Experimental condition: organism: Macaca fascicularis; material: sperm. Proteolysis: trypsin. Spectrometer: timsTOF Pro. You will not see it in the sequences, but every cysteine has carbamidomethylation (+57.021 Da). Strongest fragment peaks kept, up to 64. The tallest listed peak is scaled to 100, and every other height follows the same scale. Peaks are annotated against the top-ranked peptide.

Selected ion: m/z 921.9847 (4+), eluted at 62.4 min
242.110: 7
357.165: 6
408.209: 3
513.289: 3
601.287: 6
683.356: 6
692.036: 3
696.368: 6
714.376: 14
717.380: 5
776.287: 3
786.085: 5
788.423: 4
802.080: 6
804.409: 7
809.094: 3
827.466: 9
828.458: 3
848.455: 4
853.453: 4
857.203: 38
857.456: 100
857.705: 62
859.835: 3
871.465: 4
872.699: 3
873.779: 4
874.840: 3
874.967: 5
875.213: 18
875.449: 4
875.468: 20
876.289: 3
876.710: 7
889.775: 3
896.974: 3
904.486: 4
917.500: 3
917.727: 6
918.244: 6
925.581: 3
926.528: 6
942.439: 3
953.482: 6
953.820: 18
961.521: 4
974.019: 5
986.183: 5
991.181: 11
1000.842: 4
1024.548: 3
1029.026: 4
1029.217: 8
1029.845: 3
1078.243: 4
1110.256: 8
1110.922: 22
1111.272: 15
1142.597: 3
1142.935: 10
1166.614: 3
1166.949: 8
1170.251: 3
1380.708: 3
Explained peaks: 242.110 is b3-H2O+ | 601.287 is b6+ | 692.036 is y19+++ | 696.368 is b7-H2O+ | 714.376 is b7+ | 717.380 is y6+ | 804.409 is y7+ | 827.466 is b8+ | 857.203 is y32++++ | 857.456 is y32++++ isotope | 857.705 is y32++++ 2nd isotope | 871.465 is b25+++ | 874.967 is y33++++ | 875.213 is y33++++ isotope | 875.468 is y33++++ 2nd isotope | 917.500 is precursor-H2O++++ | 917.727 is precursor-NH3++++ | 926.528 is b9+ | 953.482 is y27+++ | 953.820 is y27+++ isotope | 991.181 is y28+++ | 1029.026 is y19-NH3++ | 1110.256 is y31+++ | 1142.597 is y32+++ | 1142.935 is y32+++ isotope | 1166.614 is b12-H2O+
Rank 1: TSAPPFILVGSNVQEAQGWKPLPGHAVVSQSDVLR (90%)
PTMs: none
Molecular formula: C166H262N46O49
Calculated monoisotopic mass: 3683.9424 Da
Mass error: -8.9 ppm
Share of listed intensity explained: 67%
Bonds covered: 11 of 34
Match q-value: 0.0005
Measured neutral mass: 3683.910 Da
Order taken from the database: T1-S2, P5-F6, G10-A16, Q17-H25, A26-V28, Q30-R35